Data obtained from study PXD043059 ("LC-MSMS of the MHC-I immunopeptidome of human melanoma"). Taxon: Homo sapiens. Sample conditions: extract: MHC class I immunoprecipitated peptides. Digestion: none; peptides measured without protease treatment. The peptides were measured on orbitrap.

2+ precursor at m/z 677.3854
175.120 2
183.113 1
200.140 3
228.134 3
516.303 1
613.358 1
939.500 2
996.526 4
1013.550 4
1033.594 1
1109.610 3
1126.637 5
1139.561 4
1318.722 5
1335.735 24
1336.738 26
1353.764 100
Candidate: QVIGPLTEGQRR
Reliability: good, 90%
Runners-up: none found
Observed mass: 1352.756 Da | Order not fixed by the main ion series: G4-E8, G9-R11
Ions assigned:
175.120  y1 +R
516.303  y4 +GQR
1013.550  y9
1126.637  y10 +I
613.358  y11^2 +V
228.134  b2 +QV
939.500  y8-NH3
996.526  y9-NH3
1109.610  y10-NH3
200.140  a2
1353.764  parent